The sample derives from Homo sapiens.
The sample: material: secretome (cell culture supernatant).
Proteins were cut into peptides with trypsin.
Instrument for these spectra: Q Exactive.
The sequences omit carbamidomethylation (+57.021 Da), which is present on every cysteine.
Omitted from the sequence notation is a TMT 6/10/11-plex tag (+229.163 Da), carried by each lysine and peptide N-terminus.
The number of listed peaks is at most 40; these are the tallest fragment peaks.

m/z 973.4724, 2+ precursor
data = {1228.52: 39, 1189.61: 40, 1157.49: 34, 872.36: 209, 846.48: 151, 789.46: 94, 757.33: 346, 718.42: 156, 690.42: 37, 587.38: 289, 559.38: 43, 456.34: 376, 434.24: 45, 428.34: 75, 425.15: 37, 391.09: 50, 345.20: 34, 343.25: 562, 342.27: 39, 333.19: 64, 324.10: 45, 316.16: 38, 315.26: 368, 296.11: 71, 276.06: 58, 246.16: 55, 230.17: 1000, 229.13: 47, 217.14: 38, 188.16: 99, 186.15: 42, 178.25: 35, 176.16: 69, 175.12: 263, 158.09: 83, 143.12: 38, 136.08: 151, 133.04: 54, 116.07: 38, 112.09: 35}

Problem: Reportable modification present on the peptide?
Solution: None to report.

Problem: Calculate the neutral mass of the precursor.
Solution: 1944.930 Da, from (m/z − 1.00728) × 2.

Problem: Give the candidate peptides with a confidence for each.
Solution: LLMMAGIDDCYTSAR (high, 99%)

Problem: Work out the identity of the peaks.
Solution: 230.17 is whole tag; 343.25 is b1+; 456.34 is b2+; 315.26 is a1+; 757.33 is y6+; 587.38 is b3+; 175.12 is y1+; 872.36 is y7+; 718.42 is b4+; 136.08 is imm. Y; 846.48 is b6+; 789.46 is b5+; 158.09 is y1-NH3+; 428.34 is a2+; 296.11 is internal CY-CO; 333.19 is y3+; 276.06 is internal DC; 246.16 is y2+; 133.04 is imm. C(cam); 391.09 is internal DDC; 229.13 is y2-NH3+; 434.24 is y4+; 324.10 is internal CY; 559.38 is a3+; 1189.61 is b9+; 1228.52 is y11+; 316.16 is y3-NH3+; 425.15 is internal CYT; 690.42 is a4+; 112.09 is imm. R-NH3; 1157.49 is y10+

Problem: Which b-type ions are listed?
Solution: b1, b2, b3, b4, b5, b6 and b9.

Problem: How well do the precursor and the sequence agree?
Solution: Error in ppm: -0.4 (calculated m/z 973.4728).

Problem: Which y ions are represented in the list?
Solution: y1, y2, y3, y4, y6, y7, y10 and y11.

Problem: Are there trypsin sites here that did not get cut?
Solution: Missed cleavages: none.